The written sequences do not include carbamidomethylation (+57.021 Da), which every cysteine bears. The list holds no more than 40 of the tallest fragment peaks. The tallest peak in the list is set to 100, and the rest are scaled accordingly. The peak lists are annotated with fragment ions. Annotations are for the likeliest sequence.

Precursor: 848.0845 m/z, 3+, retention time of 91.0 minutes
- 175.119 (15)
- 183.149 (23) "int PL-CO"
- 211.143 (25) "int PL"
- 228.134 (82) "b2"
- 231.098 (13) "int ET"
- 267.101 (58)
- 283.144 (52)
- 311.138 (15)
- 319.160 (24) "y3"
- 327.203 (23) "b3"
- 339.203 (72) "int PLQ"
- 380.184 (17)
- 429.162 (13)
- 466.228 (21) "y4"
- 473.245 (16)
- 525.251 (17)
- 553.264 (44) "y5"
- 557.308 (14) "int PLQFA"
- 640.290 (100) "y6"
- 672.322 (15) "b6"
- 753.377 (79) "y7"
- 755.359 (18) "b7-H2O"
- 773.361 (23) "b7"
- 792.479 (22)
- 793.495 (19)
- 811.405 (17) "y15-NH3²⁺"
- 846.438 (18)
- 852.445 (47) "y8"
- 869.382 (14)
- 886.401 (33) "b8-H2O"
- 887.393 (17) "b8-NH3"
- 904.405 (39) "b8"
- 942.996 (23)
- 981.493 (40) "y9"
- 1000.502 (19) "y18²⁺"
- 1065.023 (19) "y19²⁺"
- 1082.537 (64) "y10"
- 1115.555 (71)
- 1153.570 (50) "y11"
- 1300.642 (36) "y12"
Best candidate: INVSEETMPLQFATEVLSSFGDK (prob. 99%)
PTMs: none; Calculated mass: 2541.2309 Da; Explained intensity: 72%; Cleavages seen: 17 of 22; Protein: Uncharacterized protein (PSYICH_LOCUS6999, A0A9P0GD67); Species: Psylliodes chrysocephalus; Residues whose order the peaks leave open: I1-N2, P9-Q11, G21-K23

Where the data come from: Sample from Psylliodes chrysocephalus. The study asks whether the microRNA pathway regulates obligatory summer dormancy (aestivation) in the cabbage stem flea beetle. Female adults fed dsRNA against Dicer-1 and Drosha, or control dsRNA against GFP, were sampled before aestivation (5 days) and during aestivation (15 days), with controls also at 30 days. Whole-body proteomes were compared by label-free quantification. The protein sample was treated with trypsin for digestion. Instrument: Q Exactive (fragmentation by HCD).